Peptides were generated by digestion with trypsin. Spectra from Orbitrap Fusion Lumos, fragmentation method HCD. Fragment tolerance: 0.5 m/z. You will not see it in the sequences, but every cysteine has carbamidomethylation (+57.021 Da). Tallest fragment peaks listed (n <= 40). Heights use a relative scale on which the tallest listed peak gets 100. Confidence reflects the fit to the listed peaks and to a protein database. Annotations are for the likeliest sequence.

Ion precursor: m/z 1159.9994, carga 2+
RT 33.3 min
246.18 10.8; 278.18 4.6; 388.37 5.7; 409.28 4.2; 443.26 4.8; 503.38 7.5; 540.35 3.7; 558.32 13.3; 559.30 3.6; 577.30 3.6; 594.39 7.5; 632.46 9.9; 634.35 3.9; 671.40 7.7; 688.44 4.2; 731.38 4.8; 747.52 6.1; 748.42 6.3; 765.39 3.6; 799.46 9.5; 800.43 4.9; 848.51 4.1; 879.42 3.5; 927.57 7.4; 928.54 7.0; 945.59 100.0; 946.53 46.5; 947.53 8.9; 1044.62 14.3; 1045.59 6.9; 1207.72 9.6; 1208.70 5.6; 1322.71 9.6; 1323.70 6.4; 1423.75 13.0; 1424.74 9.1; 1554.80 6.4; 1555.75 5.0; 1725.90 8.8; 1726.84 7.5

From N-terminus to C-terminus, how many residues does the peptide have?
It has 20 residues.

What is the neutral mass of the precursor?
The neutral mass is 2317.984 Da, from (m/z − 1.00728) × 2.

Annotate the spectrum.
388.37	y3 +LQK
503.38	y4 +D
632.46	y5 +E
848.51	y7 +TD
945.59	y8 +P
1044.62	y9 +V
1207.72	y10 +Y
1322.71	y11 +D
1423.75	y12 +T
1725.90	y15 +GNM
246.18	b2 +MN
409.28	b3 +Y
594.39	b5 +NA
765.39	b7 +GN
927.57	y8-H2O
577.30	b5-NH3
634.35	b6-NH3
748.42	b7-NH3
879.42	b8-NH3
946.53	y8 isotope
1045.59	y9 isotope
1208.70	y10 isotope
1323.70	y11 isotope
1424.74	y12 isotope
1726.84	y15 isotope

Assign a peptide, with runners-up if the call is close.
MNYNAGNMTDYVPTDEDLQK
ID confidence: almost certain

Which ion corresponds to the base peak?
At m/z 945.59 the ion is y8, which denotes the last 8 residues (PTDEDLQK), charge 1+.

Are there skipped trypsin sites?
It has none.

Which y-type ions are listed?
y3, y4, y5, y7, y8, y9, y10, y11, y12 and y15.